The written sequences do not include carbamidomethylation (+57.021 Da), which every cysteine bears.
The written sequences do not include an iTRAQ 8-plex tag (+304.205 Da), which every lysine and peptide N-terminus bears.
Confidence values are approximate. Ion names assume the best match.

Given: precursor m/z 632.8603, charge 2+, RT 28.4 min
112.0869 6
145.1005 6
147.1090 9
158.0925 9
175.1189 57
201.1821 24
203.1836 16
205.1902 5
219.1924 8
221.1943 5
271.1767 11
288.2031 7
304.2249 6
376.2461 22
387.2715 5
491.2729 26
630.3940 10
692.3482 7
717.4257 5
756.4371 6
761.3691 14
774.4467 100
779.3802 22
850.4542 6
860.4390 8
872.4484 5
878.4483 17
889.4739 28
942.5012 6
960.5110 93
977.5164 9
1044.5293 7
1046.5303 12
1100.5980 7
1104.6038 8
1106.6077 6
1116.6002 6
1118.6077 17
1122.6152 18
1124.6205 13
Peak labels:
- 175.1189: y1
- 288.2031: y2
- 387.2715: y3
- 630.3940: y6
- 717.4257: y7
- 774.4467: y8
- 889.4739: y9
- 376.2461: b1
- 491.2729: b2
- 692.3482: b5
- 779.3802: b6
- 878.4483: b7
- 977.5164: b8
- 158.0925: y1-NH3
- 271.1767: y2-NH3
- 756.4371: y8-H2O
- 872.4484: y9-NH3
- 761.3691: b6-H2O
- 860.4390: b7-H2O
- 850.4542: a7
- 112.0869: immonium R-NH3
ID: ADGSGSVVLR
Reliability: secure
Modified residues: only the fixed ones
Formula: C46[13C]7H93N16[15N]O18
Calculated mass: 1263.7090 Da
Mass error: -2.3 ppm
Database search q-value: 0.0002
Observed mass: 1263.706 Da

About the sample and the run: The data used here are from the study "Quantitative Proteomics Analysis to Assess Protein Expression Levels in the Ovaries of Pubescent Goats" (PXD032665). Species: Capra hircus. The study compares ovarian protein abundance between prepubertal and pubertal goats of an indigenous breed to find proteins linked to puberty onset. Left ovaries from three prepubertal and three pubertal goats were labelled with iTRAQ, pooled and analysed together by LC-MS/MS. Sample details: strain: Anhui white goat; material: ovary; itraq mix: prepubertal and pubertal ovaries. Digestion enzyme: trypsin. The instrument was Q Exactive HF.